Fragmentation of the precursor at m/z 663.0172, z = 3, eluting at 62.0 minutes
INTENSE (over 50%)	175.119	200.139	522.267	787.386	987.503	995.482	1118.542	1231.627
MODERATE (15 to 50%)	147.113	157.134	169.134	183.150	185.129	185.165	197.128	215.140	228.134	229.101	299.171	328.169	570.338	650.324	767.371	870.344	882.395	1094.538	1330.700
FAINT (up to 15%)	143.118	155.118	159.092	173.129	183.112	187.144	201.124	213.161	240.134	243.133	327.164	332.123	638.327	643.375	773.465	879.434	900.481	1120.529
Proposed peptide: IAQSGSIVIMSIHQPSYR, probability 0.99
Modified residues: none; Calculated monoisotopic mass: 1986.0357 Da; Share of listed intensity explained: 47%; Bond coverage: 9 of 17; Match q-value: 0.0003; Precursor neutral mass: 1986.030 Da; Residues the ladder does not order: I1-A2, Q3-I7, S11-I12, P15-Y17
Marked peaks: 157.134 a2; 173.129 SI-CO internal; 175.119 y1; 183.112 SI-H2O internal; 185.129 b2; 185.165 IV-CO internal; 201.124 SI internal; 213.161 IV internal; 522.267 y4; 650.324 y5; 787.386 y6; 987.503 y8; 1118.542 y9; 1231.627 y10; 1330.700 y11

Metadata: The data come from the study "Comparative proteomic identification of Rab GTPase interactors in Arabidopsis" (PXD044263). The biological source of the sample is Arabidopsis thaliana. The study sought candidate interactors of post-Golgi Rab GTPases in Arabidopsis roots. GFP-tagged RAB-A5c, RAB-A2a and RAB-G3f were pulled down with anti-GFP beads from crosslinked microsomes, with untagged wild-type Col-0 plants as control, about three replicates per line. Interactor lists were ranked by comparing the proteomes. Recorded for this sample: strain: Col-0; material: roots; treatment: naphthyl acetic acid; dose: 5 µM; time: 3 days after treatment (17 days growth); medium: 0.3x Murashige and Skoog, 1% sucrose, liquid; extract: anti-GFP co-immunoprecipitation of crosslinked microsomes. The enzyme used for digestion was trypsin. The measurements were made on Q Exactive.